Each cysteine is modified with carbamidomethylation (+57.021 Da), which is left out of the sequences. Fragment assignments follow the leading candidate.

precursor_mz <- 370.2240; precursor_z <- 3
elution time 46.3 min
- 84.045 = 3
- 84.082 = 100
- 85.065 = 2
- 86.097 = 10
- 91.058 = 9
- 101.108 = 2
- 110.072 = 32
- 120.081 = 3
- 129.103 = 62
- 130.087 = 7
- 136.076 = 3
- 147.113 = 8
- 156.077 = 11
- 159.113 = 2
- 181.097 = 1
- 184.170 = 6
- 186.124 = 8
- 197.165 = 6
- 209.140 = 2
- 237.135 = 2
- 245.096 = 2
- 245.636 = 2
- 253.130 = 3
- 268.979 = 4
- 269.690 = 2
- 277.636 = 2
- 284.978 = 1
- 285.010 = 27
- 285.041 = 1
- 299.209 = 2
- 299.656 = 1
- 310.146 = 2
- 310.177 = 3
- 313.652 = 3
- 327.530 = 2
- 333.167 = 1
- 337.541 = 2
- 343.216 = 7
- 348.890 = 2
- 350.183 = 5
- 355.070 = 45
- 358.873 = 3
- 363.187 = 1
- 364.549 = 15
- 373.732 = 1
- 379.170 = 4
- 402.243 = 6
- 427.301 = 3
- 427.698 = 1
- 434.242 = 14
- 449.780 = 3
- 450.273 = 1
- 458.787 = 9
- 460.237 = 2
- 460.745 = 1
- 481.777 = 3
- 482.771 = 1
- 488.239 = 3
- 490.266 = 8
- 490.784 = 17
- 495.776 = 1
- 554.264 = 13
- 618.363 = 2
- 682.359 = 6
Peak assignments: imm(K-NH3) = 84.082; y1-H2O = 129.103; y8(2+) = 490.784; parent-NH3(3+) = 364.549; y7(2+) = 434.242; y4 = 554.264; imm(L/I) = 86.097; y8-CH4SO(2+) = 458.787; y1 = 147.113; y4-CH4SO = 490.266; y1-NH3 = 130.087; y7-CH4SO(2+) = 402.243; y5 = 682.359; imm(Y) = 136.076; b8(2+) = 481.777; y2 = 310.177; b4 = 427.301; y4(2+) = 277.636; parent-CH4SO(3+) = 348.890; b5-NH3(2+) = 269.690; a1 = 101.108; y4-CH4SO(2+) = 245.636; y5-CH4SO = 618.363; b3 = 299.209; y5-NH3(2+) = 333.167
Match: KLGKKPM[+15.9949]YK
Reliability: firm, 99%
Intensity explained: 59%; Backbone bonds with an ion: 7 of 8; Taxon: Homo sapiens; Observed mass: 1107.650 Da; Order not fixed by the main ion series: P6-M7

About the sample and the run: Species of origin: Homo sapiens. Method used for fragmentation: HCD.